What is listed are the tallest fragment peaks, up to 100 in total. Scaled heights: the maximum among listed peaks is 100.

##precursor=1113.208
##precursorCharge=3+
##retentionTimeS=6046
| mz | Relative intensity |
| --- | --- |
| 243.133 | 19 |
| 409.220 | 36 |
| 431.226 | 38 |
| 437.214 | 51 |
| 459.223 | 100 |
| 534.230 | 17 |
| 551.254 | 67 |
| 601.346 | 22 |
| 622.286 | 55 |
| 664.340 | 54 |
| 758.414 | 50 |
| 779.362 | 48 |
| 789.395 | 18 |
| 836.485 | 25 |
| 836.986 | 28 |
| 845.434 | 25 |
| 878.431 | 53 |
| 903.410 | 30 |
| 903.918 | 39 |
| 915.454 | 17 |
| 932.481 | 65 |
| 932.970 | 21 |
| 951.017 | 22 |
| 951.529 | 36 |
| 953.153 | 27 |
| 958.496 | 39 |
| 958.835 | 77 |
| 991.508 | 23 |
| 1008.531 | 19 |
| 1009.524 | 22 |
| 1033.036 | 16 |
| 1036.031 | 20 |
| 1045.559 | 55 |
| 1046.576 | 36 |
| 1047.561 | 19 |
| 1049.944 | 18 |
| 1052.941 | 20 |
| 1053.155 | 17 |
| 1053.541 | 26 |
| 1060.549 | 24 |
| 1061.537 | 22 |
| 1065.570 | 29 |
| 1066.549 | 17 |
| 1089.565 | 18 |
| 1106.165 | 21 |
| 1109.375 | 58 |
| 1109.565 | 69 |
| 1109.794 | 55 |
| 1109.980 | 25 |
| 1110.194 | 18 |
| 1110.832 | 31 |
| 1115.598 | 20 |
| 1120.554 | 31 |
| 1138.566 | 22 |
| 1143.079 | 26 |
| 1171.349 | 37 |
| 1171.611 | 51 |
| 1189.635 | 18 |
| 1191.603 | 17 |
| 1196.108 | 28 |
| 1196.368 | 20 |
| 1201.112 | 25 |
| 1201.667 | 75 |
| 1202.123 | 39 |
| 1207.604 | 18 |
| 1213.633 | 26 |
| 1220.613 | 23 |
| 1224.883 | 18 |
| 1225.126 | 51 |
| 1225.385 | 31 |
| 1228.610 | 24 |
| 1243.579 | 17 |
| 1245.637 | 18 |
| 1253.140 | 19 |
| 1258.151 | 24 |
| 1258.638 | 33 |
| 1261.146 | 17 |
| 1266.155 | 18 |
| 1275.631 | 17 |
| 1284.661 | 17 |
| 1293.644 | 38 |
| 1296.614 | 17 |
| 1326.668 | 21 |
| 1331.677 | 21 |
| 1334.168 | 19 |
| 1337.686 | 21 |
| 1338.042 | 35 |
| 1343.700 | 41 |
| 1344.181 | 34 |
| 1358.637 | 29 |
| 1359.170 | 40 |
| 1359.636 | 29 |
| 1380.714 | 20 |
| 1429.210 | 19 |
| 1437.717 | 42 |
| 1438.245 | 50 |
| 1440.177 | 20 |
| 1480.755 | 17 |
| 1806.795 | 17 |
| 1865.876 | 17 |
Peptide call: (-17.03)-QTVFYMEDYLTVKTGEEIFGTIGM(+15.99)RPNAK
Confidence: 0.90
Alternative assignments: none in contention
Modifications: cyclisation to pyroglutamate on the N-terminus and oxidation on M24
Monoisotopic mass: 3336.6047 Da
Cleavages seen: 9 of 28
Protein match: Protein arginine N-methyltransferase 1 (PRMT1, Q99873)
Residues: 314-342
Precursor neutral mass: 3336.602 Da
Residues the ladder does not order: Q1-F4, M6-E7, D8-Y9, T11-V12, K13-I18, G20-I22, G23-K29
Fragment ions: 431.226 (a4), 459.223 (b4), 622.286 (b5), 789.395 (y7), 932.970 (y17++), 1033.036 (y19++), 1060.549 (y10), 1089.565 (y20++), 1207.604 (y11), 1228.610 (y22++), 1358.637 (y24++), 1440.177 (y25++)

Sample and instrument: Derived from Homo sapiens. The study asks which proteins interact with the previously uncharacterised protein CYYR1. HEK293 cells were transfected with GFP-CYYR1 or GFP alone, and lysates were purified on GFP-Trap resin and compared by label-free quantitative proteomics, with five biological replicates per condition. Recorded for this sample: strain: HEK293; material: cell lysate; extract: GFP-Trap affinity pull-down. Proteolytic enzyme: trypsin. For these measurements the instrument was Q Exactive HF-X and fragmentation was done by HCD.